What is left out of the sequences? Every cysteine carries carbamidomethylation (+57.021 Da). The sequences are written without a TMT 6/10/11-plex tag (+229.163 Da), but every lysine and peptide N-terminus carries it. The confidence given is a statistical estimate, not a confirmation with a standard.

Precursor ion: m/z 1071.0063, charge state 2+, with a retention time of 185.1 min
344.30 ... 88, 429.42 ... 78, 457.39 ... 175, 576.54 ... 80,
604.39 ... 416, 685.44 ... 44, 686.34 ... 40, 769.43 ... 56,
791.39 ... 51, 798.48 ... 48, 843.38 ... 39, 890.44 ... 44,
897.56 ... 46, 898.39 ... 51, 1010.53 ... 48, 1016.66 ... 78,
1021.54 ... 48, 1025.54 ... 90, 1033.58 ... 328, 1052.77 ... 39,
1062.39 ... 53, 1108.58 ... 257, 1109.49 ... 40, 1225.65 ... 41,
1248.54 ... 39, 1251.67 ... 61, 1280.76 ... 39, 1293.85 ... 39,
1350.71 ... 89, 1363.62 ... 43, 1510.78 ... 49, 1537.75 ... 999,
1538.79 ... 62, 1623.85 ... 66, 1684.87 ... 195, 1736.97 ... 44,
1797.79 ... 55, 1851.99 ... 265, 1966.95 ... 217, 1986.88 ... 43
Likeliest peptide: NLFPCGDSMVCIIDDR
How sure: 0.99
PTMs: only the fixed ones
Molecular formula: C87[13C]4H146N23[15N]O29S3
Precursor error: +1.2 ppm
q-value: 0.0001
Protein match: RNA polymerase II subunit A C-terminal domain phosphatase (CTDP1, Q9Y5B0)
Protein positions: 289-304
Taxon: Homo sapiens
Observed mass: 2139.998 Da
Ions assigned: {"y13": 1537.75, "b3": 604.39, "b7": 1033.58, "b14": 1851.99, "y9": 1108.58, "b15": 1966.95, "y14": 1684.87, "b2": 457.39, "b10": 1350.71, "b1": 344.30, "a3": 576.54, "a2": 429.42, "b7-17": 1016.66, "b12": 1623.85, "y13 iso1": 1538.79, "b9": 1251.67, "y13(2+)": 769.43, "y15": 1797.79, "y6": 791.39, "b11": 1510.78, "y8": 1021.54, "b13": 1736.97, "y9 iso1": 1109.49, "y11": 1280.76}

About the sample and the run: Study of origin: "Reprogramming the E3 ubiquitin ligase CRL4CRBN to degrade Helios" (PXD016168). Source organism: Homo sapiens. Sample details: run type: fraction series; strain: Jurkat; material: cells; health: T-cell acute lymphoblastic leukemia cell line; time: 4 hours; tmt channels: vehicle (DMSO) x3, ALV1 1 µM, ALV2 1 µM; fraction: 12. Protease: trypsin. These are CID spectra acquired on Orbitrap Fusion Lumos. Expect fragment mass errors of up to 0.5 m/z.